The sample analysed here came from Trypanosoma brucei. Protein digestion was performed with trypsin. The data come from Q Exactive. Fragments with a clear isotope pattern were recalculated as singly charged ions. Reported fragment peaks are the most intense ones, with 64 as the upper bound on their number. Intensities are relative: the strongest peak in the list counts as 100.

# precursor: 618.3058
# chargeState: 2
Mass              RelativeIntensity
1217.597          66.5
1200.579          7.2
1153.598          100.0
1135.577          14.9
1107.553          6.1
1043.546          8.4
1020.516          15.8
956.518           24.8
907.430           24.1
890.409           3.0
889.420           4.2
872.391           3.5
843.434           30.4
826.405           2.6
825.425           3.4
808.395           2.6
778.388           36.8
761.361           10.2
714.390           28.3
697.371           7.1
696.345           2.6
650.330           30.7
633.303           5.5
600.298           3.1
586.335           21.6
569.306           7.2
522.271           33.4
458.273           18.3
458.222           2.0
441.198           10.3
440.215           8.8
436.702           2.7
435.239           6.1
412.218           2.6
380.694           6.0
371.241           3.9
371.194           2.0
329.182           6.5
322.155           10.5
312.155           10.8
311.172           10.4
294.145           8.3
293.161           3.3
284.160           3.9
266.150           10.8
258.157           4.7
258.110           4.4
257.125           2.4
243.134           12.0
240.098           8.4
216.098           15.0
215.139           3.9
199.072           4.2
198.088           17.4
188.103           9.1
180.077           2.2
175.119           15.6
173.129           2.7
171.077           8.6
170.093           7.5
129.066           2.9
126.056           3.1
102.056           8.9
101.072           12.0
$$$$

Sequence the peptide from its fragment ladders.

The precursor's neutral mass is 1234.597 Da, given m/z 618.3058 and charge 2+.

y series from the C-terminal end, starting value H2O + H+ (19.018):
y1 175.119: +156.101 = R
y2 322.155: +147.036 = M(+15.99)
y3 435.239: +113.084 = L/I
y4 522.271: +87.032 = S
y5 650.330: +128.059 = Q
y6 778.388: +128.058 = Q
y7 907.430: +129.042 = E
y8 1020.516: +113.086 = L/I
y9 1107.553: +87.037 = S
Last y ion to whole peptide (MH+): 128.05 = Q

Starting from a proton (1.007), the b series reads from the N-terminus:
b2 216.098: +215.091 = perhaps N + T, or Q + S (order unknown)
b3 329.182: +113.084 = L/I
b4 458.222: +129.040 = E

Sequence matched: QSLEQQSLM[Oxidation]R (theoretical mass 1234.598 Da). Note that the steps do not separate L from I.

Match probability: 99%
Peak annotations:
175.119,y1 +R
322.155,y2 +M[Oxidation]
435.239,y3 +L
522.271,y4 +S
650.330,y5 +Q
778.388,y6 +Q
907.430,y7 +E
1020.516,y8 +L
1107.553,y9 +S
216.098,b2 +QS
329.182,b3 +L
458.222,b4 +E
258.157,y2-CH4SO
371.241,y3-CH4SO
458.273,y4-CH4SO
586.335,y5-CH4SO
633.303,y5-NH3
714.390,y6-CH4SO
761.361,y6-NH3
380.694,y6-H2O++
843.434,y7-CH4SO
889.420,y7-H2O
890.409,y7-NH3
956.518,y8-CH4SO
1043.546,y9-CH4SO
198.088,b2-H2O
199.072,b2-NH3
311.172,b3-H2O
312.155,b3-NH3
440.215,b4-H2O
441.198,b4-NH3
101.072,a1
188.103,a2
215.139,internal LE-CO
240.098,internal EQ-H2O
243.134,internal LE
257.125,internal QQ
258.110,internal EQ
371.194,internal LEQ
102.056,imm. E